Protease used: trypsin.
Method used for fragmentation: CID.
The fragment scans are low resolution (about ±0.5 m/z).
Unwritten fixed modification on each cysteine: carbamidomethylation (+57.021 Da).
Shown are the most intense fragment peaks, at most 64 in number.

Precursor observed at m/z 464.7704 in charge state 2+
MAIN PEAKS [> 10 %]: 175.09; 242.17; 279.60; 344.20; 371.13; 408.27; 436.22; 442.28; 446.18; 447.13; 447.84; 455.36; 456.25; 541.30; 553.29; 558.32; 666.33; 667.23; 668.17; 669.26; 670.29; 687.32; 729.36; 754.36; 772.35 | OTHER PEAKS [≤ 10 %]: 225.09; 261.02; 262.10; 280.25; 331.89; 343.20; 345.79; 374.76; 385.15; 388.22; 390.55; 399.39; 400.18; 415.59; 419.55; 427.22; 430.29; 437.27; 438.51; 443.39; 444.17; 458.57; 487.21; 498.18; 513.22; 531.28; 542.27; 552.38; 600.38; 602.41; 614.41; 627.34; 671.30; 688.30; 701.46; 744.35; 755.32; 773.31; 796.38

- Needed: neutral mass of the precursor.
  927.526 Da [(m/z − 1.00728) × 2].

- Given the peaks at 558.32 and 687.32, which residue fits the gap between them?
  That is a gap of 129.00, so it matches glutamate (E) (residue mass 129.04).

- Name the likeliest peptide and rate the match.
  LQEAVGRR
Estimated confidence: 0.99
Competing matches: none in contention

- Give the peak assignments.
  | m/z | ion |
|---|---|
| 175.09 | y1 |
| 225.09 | b2-17 |
| 242.17 | b2 |
| 279.60 | y5^2 |
| 343.20 | a3 |
| 344.20 | y6^2 |
| 371.13 | b3 |
| 388.22 | y3 |
| 408.27 | y7^2 |
| 442.28 | b4 |
| 455.36 | p-18^2 |
| 487.21 | y4 |
| 541.30 | b5 |
| 542.27 | b5 13C |
| 558.32 | y5 |
| 670.29 | y6-17 |
| 671.30 | y6-17 13C |
| 687.32 | y6 |
| 688.30 | y6 13C |
| 754.36 | b7 |
| 755.32 | b7 13C |

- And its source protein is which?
  Alpha-amylase (CHLRE_08g362450v5, A0A2K3DGK5), residues 546 to 553.

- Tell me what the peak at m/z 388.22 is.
  m/z 388.22 is y3: the last 3 residues (GRR), charge 1+.

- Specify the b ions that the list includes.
  b2, b3, b4, b5 and b7.

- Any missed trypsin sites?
  1 missed: after R7.